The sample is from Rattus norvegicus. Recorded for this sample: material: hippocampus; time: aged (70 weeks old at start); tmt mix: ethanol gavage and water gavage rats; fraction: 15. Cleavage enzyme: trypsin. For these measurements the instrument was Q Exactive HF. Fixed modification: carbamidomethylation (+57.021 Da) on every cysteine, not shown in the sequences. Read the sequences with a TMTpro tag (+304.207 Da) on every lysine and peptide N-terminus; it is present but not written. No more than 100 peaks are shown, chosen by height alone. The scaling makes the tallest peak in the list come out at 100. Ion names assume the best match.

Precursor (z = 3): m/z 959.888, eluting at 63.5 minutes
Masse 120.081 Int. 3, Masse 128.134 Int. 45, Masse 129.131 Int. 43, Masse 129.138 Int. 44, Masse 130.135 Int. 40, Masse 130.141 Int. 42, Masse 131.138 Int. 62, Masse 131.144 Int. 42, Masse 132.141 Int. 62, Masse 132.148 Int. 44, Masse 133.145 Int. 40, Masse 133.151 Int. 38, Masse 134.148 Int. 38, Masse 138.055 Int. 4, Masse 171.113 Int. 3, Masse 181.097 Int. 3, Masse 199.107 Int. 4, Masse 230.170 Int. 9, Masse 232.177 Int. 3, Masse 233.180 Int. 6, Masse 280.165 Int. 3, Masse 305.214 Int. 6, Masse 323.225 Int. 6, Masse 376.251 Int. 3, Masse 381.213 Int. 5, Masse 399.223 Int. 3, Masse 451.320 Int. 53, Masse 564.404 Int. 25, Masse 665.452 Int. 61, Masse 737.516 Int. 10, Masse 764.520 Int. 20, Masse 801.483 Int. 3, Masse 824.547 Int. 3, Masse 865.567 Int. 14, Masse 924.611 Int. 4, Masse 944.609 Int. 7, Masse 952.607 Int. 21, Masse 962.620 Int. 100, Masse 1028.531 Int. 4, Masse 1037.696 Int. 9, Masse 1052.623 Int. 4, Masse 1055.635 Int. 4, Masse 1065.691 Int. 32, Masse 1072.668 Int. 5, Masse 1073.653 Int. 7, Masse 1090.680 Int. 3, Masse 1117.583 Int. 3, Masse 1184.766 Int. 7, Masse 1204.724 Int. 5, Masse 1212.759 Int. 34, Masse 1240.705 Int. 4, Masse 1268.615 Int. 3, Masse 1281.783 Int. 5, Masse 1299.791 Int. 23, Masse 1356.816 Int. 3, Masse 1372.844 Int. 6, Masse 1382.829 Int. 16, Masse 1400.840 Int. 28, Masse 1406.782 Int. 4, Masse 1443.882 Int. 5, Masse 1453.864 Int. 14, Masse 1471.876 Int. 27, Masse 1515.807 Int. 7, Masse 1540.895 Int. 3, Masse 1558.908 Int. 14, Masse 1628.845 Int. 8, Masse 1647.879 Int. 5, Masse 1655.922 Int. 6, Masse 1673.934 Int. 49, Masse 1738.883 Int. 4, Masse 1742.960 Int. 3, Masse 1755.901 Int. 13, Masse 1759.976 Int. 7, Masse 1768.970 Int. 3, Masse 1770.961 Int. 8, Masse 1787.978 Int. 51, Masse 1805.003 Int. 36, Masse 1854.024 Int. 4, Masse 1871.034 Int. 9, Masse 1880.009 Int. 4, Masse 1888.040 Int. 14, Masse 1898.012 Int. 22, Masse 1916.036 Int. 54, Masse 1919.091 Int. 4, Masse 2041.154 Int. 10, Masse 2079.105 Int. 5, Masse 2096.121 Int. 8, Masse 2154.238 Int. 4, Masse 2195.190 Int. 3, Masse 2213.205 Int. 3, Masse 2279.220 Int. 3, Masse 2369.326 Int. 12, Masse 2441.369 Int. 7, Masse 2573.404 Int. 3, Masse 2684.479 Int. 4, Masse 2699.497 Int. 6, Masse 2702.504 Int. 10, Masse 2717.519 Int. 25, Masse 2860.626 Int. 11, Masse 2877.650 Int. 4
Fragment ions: y(1) +K at 451.320; y(2) +I at 564.404; y(3) +T at 665.452; y(4) +V at 764.520; y(5) +T at 865.567; y(6) +P at 962.620; y(7) +Q at 1090.680; y(8) +N at 1204.724; y(10) +SD at 1406.782; b(1) +K at 737.516; b(2) +S at 824.547; b(3) +Q at 952.607; b(4) +I at 1065.691; b(5) +F at 1212.759; b(6) +S at 1299.791; b(7) +T at 1400.840; b(8) +A at 1471.876; b(9) +S at 1558.908; b(10) +D at 1673.934; b(11) +N at 1787.978; b(12) +Q at 1916.036; b(15) +PTV at 2213.205; y(6)-H2O at 944.609; y(7)-H2O at 1072.668; y(7)-NH3 at 1073.653; y(13)-H2O at 1647.879; b(6)-H2O at 1281.783; b(7)-H2O at 1382.829; b(8)-H2O at 1453.864; b(9)-H2O at 1540.895; b(10)-H2O at 1655.922; b(11)-NH3 at 1770.961; b(12)-H2O at 1898.012; b(14)-H2O at 2096.121; b(15)-H2O at 2195.190; a(3) at 924.611; a(4) at 1037.696; a(5) at 1184.766; a(7) at 1372.844; a(8) at 1443.882; a(11) at 1759.976; a(12) at 1888.040; precursor at 2877.650; int. PT-CO at 171.113; int. PT-H2O at 181.097; int. PT at 199.107; int. PTVT at 399.223; imm(F) at 120.081; whole tag at 305.214; reporter ion at 128.134; reporter ion at 129.131; reporter ion at 129.138; reporter ion at 130.135; reporter ion at 130.141; reporter ion at 131.138; reporter ion at 131.144; reporter ion at 132.141; reporter ion at 132.148; reporter ion at 133.145; reporter ion at 133.151; reporter ion at 134.148
Best candidate: KSQIFSTASDNQPTVTIK - firm
Modified residues: only the fixed ones | Formula: C109[13C]21H216N26[15N]6O39 | Intensity explained: 84% | Source protein: Endoplasmic reticulum chaperone BiP (Hspa5, P06761) | Position in protein: 447-464 | Precursor neutral mass: 2876.642 Da